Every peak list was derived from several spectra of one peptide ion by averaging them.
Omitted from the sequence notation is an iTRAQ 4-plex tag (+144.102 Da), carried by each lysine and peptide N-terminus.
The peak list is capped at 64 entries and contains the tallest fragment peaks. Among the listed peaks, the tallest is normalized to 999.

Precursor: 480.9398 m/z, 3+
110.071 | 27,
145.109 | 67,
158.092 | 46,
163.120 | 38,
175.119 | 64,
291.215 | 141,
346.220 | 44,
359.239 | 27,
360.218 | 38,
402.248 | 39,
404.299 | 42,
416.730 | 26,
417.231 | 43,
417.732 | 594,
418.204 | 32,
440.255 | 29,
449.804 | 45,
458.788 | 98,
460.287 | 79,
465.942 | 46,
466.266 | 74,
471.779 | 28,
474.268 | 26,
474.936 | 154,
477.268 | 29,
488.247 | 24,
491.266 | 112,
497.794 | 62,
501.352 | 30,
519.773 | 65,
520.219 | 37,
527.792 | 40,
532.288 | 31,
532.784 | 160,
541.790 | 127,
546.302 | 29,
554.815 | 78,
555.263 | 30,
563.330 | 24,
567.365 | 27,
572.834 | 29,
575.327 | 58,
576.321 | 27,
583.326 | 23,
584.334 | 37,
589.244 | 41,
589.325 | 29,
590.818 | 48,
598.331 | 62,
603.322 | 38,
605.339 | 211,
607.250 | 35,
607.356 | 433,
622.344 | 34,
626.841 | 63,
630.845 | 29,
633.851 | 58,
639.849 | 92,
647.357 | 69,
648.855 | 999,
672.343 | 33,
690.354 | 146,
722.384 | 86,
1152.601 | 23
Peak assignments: y1+ +R 175.119, y3+ +LA 359.239, y4+ +T 460.287, y5+ +F 607.356, y6+ +D 722.384, y7++ +K 497.794, y8++ +N 554.815, y9++ +T 605.339, b4++ 360.218, b5++ +D 417.732, b6++ +F 491.266, b7++ +T 541.790, b8++ +L 598.331, b9++ +A 633.851, y1-NH3+ 158.092, y8-NH3++ 546.302, b7-H2O++ 532.784, precursor-H2O+++ 474.936, internal TNKD 603.322, tag ion 145.109
Candidates, best first:
1. STNKDFTLAR (99%)
Chemical formula: C57[13C]6H105N17[15N]2O19 | Calculated monoisotopic mass: 1439.7976 Da | Cleavages seen: 9 of 9

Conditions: The sample is from Plasmodium falciparum. Precursor fragmentation: HCD.